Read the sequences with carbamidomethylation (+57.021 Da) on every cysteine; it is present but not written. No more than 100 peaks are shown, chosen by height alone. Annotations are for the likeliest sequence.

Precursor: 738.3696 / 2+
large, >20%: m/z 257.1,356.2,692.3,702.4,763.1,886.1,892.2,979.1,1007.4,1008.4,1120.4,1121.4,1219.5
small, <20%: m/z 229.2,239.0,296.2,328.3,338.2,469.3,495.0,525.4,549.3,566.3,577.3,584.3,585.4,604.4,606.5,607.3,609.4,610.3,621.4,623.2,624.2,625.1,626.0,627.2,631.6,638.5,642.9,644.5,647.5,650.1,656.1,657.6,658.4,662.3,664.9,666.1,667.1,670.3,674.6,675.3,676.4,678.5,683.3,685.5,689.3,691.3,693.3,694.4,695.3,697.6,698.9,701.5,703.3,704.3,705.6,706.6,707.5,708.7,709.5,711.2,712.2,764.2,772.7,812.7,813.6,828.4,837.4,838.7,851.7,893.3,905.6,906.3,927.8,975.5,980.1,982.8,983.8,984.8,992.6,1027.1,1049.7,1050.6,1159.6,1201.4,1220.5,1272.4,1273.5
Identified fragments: 577.3 y5, 692.3 y6, 1007.4 y9, 1120.4 y10, 1219.5 y11, 610.3 y11++, 257.1 b2, 356.2 b3, 469.3 b4, 584.3 b5, 1201.4 y11-H2O, 239.0 b2-H2O, 338.2 b3-H2O, 566.3 b5-H2O, 229.2 a2, 328.3 a3, 1008.4 y9 iso1, 1121.4 y10 iso1, 1220.5 y11 iso1
Candidates, best first: {"[Acetyl]-TLVLDEADEMLGK": 0.55}

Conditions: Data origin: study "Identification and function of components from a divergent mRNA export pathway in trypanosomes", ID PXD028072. The sample analysed here came from Trypanosoma cruzi Dm28c. Peptides were generated by digestion with trypsin. Acquisition was done on LTQ Orbitrap XL ETD. Fragment tolerance: 0.5 m/z.